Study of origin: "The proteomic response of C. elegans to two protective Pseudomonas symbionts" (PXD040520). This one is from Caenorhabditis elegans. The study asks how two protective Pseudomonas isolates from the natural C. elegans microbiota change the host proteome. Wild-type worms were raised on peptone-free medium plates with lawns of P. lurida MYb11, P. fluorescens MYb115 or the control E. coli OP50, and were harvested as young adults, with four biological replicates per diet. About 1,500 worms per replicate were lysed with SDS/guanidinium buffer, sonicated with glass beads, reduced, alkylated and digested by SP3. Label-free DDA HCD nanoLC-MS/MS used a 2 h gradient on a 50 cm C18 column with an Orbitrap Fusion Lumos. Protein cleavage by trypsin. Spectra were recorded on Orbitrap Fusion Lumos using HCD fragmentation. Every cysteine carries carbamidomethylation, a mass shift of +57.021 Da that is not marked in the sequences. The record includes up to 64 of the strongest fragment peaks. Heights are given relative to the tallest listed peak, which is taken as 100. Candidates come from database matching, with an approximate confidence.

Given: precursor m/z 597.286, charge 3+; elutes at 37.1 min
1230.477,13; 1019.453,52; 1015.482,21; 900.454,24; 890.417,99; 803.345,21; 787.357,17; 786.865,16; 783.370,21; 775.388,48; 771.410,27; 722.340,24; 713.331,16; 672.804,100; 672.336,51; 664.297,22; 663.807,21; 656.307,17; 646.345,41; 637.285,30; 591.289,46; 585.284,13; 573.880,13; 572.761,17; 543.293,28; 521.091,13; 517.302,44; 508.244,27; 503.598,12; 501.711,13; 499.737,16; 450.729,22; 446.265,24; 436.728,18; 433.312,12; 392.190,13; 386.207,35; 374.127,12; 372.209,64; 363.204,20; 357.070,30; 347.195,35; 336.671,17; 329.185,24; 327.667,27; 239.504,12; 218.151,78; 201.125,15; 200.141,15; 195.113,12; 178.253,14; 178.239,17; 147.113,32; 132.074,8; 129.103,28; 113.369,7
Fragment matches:
mz,ion
147.113,y1
218.151,y2
347.195,y3
446.265,y4
517.302,y5
646.345,y6
775.388,y7
890.417,y8
1019.453,y9
543.293,b4
672.336,b5
336.671,b5²⁺
771.410,b6
386.207,b6²⁺
900.454,b7
450.729,b7²⁺
1015.482,b8
508.244,b8²⁺
572.761,b9²⁺
637.285,b10²⁺
672.804,b11²⁺
722.340,b12²⁺
786.865,b13²⁺
129.103,y1-H2O
200.141,y2-H2O
201.125,y2-NH3
329.185,y3-H2O
327.667,b5-H2O²⁺
663.807,b11-H2O²⁺
664.297,b11-NH3²⁺
713.331,b12-H2O²⁺
591.289,p-H2O³⁺
Proposed peptide: EREKEVEDEEAVEAK (very high, 99%)
Modifications: none
Molecular formula: C73H120N20O32
Theoretical neutral mass: 1788.8378 Da
Share of listed intensity explained: 73%
Bonds covered: 11 of 14
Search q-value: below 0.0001
Residues whose order the peaks leave open: E1-K4